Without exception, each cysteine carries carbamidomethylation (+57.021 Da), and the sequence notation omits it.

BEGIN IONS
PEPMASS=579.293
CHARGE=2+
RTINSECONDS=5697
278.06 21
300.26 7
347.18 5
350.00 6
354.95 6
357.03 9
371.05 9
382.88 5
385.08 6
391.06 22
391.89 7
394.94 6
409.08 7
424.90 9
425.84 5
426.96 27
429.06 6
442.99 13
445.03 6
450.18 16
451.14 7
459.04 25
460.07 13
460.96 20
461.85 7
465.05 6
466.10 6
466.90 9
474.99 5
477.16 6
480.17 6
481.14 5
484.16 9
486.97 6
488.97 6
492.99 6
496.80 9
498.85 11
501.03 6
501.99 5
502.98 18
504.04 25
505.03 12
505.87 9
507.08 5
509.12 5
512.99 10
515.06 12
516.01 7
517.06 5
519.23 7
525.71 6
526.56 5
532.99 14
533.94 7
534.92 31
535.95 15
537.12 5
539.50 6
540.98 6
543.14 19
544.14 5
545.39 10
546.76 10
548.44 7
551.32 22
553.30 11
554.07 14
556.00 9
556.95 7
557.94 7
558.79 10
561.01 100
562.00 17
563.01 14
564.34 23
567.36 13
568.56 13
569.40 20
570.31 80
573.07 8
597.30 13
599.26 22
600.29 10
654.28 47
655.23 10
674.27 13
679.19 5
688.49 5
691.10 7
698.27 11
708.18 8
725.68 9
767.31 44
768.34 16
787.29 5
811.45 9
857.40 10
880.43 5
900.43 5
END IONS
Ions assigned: 450.18 = y_3 | 597.30 = y_4 | 654.28 = y_5 | 767.31 = y_6 | 880.43 = y_7 | 278.06 = b_2 | 391.06 = b_3 | 561.01 = b_5 | 708.18 = b_6 | 543.14 = b_5-H2O | 570.31 = precursor-H2O 2+ | 391.89 = b_3 isotope | 562.00 = b_5 isotope | 655.23 = y_5 isotope | 768.34 = y_6 isotope
Best hit: M[+31.9898]NILGFFQR
Confidence: 0.85
Other contenders: something unlisted (0.15)
Mods: dioxidation on M1; Chemical formula: C52H80N14O14S; Calculated mass: 1156.5699 Da; Share of listed intensity explained: 34%; Backbone bonds with an ion: 5 of 8; Species: Escherichia coli; Precursor neutral mass: 1156.571 Da

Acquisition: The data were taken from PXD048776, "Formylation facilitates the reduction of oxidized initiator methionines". Organism of origin: Escherichia coli. Sample details: method: C18 nanoLC, Orbitrap Fusion Lumos, positive mode, DDA CID. Protease for the digest: trypsin. Fragmentation used: CID. Fragment tolerance: 0.5 m/z.